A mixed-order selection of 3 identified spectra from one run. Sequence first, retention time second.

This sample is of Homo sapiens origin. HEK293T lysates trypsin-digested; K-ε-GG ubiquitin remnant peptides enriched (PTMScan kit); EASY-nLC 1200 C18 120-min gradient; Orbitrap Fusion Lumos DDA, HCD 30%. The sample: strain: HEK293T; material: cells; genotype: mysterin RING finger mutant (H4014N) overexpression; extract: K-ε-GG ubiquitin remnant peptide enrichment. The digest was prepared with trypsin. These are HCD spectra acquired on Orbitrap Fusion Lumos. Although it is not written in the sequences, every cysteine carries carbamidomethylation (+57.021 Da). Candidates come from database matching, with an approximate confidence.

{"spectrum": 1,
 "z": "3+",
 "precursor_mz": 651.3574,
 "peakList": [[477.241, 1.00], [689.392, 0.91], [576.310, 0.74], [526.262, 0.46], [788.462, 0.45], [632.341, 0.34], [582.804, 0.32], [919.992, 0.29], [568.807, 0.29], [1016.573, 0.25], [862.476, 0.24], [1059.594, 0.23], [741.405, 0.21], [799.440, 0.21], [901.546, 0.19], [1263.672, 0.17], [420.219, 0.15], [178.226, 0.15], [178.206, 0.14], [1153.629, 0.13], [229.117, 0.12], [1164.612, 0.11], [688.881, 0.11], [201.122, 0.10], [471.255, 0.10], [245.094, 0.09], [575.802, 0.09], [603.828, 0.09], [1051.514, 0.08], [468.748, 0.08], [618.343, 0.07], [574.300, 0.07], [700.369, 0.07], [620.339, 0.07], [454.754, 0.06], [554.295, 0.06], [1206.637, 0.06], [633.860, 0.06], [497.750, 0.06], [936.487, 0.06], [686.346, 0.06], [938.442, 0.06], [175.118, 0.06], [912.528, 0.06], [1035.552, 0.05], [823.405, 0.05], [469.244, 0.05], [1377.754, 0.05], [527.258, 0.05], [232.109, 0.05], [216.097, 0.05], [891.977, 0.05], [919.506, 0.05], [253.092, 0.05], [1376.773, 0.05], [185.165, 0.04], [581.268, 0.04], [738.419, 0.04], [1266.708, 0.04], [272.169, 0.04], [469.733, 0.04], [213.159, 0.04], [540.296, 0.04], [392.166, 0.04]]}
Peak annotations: y1 (175.118); y4 (420.219); y5 (477.241); y6 (576.310); y7 (689.392); y8 (788.462); y9 (901.546); y10 (1016.573); y11 (1153.629); y12 (1266.708); y12 2+ (633.860); y14 2+ (741.405); y15 2+ (862.476); y16 2+ (919.992); b2 (229.117); b3 (471.255); b5 (686.346); b7 (936.487); b7 2+ (468.748); b8 (1051.514); b8 2+ (526.262); b9 (1164.612); b9 2+ (582.804); b10 (1263.672); b10 2+ (632.341); b11 2+ (688.881); b12 2+ (738.419); y11-NH3 2+ (568.807); y13-NH3 (1377.754); a2 (201.122); internal-IV-CO (185.165); internal-IV (213.159); internal-SQ (216.097); internal-HD (253.092)
Sequence: LDK[GG]SQIHDIVLVGGSTR - confident
Further peaks fit a co-eluting peptide: PM[Oxidation]FIVNTNVPR (2+), giving b2 (245.094); y2 (272.169); b3 (392.166); y6 (700.369); y7 (799.440); y8 (912.528); y9 (1059.594)
Elution time: 63.1 minutes

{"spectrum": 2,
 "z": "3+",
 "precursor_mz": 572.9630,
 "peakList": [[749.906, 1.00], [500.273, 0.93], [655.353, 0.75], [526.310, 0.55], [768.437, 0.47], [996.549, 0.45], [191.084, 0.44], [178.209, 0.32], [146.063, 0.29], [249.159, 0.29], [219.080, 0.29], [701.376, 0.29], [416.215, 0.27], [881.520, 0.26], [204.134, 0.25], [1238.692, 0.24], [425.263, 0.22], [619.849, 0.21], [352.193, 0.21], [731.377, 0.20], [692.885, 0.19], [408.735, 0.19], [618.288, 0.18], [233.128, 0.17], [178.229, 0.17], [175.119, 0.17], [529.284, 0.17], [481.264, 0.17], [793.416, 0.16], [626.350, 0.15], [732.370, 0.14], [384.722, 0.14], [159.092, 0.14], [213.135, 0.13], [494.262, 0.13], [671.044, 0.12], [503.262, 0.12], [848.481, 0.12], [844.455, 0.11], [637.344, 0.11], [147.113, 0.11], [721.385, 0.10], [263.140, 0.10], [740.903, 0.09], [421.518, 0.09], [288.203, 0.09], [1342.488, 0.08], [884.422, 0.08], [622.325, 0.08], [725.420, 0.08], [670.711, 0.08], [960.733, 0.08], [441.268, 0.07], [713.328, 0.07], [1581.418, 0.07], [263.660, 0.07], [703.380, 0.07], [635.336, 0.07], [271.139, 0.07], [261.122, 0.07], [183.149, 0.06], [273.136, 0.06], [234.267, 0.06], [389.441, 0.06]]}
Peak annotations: y1 (175.119); y2 (288.203); y3 (425.263); y3 2+ (213.135); y4 (526.310); y4 2+ (263.660); y5 (655.353); y6 (768.437); y6 2+ (384.722); y7 (881.520); y7 2+ (441.268); y8 (996.549); y9 (1238.692); y9 2+ (619.849); y10 2+ (701.376); y11 2+ (749.906); y11 3+ (500.273); y12 2+ (793.416); y12 3+ (529.284); b2 (219.080); y5-H2O (637.344); y11-H2O 2+ (740.903); a2 (191.084); internal-PY-CO (233.128); internal-PY (261.122); internal-PYK[GG] (503.262); internal-PYK[GG]D (618.288); internal-PYK[GG]DI (731.377); internal-PYK[GG]DIL (844.455)
Sequence: MSPYK[GG]DILETHLR - confident
Elution time: 63.2 minutes

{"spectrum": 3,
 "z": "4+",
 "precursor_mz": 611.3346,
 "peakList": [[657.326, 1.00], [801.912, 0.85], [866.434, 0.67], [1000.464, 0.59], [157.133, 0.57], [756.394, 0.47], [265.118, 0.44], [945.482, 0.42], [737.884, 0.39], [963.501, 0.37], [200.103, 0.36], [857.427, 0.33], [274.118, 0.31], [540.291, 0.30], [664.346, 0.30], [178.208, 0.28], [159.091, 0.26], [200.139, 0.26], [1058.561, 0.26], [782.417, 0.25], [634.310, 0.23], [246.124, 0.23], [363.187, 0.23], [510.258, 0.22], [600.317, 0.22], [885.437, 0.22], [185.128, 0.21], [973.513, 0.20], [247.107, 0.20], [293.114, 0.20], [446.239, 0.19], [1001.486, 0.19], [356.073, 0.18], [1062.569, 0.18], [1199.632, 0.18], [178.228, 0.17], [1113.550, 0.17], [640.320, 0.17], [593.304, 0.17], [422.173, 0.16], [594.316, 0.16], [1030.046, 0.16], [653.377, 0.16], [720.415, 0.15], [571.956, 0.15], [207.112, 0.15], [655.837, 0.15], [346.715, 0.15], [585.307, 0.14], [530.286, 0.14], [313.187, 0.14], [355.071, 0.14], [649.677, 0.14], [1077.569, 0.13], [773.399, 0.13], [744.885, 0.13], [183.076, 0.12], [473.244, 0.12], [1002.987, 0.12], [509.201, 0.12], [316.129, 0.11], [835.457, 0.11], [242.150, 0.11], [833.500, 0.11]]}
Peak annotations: y5 (540.291); y6 (653.377); y7 (782.417); y8 (945.482); y8 2+ (473.244); y9 (1058.561); y13 2+ (835.457); y14 3+ (600.317); y15 2+ (973.513); y16 2+ (1030.046); b2 (185.128); y10-NH3 2+ (585.307); b7-NH3 (756.394); a2 (157.133); internal-IAQ (313.187)
Sequence: AIAQLFEK[GG]QLQLYEIHGAQK - confident
Elution time: 81.2 minutes